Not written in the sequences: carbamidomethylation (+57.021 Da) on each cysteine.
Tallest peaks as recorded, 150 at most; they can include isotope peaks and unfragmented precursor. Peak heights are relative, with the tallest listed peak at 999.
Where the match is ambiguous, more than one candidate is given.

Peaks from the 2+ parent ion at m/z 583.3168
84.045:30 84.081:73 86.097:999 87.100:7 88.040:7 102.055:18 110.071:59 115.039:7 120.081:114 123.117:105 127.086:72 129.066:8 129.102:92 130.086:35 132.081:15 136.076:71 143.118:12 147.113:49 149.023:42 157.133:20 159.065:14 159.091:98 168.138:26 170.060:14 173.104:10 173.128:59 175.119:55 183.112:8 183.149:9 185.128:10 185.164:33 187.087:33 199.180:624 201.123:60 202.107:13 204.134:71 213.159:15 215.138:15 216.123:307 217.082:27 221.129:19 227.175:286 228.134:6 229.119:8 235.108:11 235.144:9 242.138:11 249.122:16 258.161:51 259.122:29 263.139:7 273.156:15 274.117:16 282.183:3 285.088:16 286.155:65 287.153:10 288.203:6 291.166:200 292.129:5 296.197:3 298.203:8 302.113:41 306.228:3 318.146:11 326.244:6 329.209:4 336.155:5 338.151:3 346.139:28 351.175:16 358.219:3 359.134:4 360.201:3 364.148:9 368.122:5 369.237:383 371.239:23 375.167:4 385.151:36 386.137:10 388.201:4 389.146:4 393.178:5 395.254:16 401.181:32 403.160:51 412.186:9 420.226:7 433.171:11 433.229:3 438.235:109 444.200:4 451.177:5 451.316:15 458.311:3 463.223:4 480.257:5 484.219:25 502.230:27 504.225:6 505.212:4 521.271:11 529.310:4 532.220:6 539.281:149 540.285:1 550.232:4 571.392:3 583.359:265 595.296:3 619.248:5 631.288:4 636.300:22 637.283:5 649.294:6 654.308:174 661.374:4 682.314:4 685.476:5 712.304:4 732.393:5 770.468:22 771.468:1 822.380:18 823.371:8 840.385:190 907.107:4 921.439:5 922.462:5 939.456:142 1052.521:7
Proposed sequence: LIVWDTFSGK 99%
Modified residues: none
Chemical formula: C56H84N12O15
Monoisotopic mass: 1164.6179 Da
Error: +1.0 ppm
Intensity explained: 65%
Cleavages seen: 8 of 9
Organism: Schistosoma mansoni
Observed mass: 1164.619 Da
Fragment annotation: 147.113 is y1, 204.134 is y2, 291.166 is y3, 438.235 is y4, 539.281 is y5, 654.308 is y6, 840.385 is y7, 939.456 is y8, 227.175 is b2, 326.244 is b3, 129.102 is y1-H2O, 130.086 is y1-NH3, 273.156 is y3-H2O, 420.226 is y4-H2O, 521.271 is y5-H2O, 636.300 is y6-H2O, 637.283 is y6-NH3, 822.380 is y7-H2O, 412.186 is y7-NH3++, 921.439 is y8-H2O, 199.180 is a2, 185.164 is internal IV-CO, 213.159 is internal IV, 217.082 is internal DT, 221.129 is internal TF-CO, 235.108 is internal FS, 249.122 is internal TF, 258.161 is internal VW-CO, 274.117 is internal WD-CO, 286.155 is internal VW, 292.129 is internal FSG, 302.113 is internal WD, 318.146 is internal TFS-H2O, 336.155 is internal TFS, 346.139 is internal DTF-H2O, 364.148 is internal DTF, 385.151 is internal WDT-H2O, 393.178 is internal TFSG, 401.181 is internal VWD, 403.160 is internal WDT, 502.230 is internal VWDT, 550.232 is internal WDTF, 84.081 is imm K-NH3, 86.097 is imm L/I, 88.040 is imm D, 120.081 is imm F, 159.091 is imm W, 87.100 is imm L/I 13C, 540.285 is y5 13C

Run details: The origin of the sample is Schistosoma mansoni. Adult worms perfused from mice at 45 days, fixed in RNAlater, microdissected; sonicated, RapiGest denaturation, reduction/alkylation, trypsin digestion; nano-LC-MS/MS DDA on Q Exactive HF, Orbitrap Fusion (CID/HCD) or Q Exactive (geLC). Recorded for this sample: material: male posterior third (back end); time: adult, 45 days after mouse infection; sex: male. Protease used: trypsin.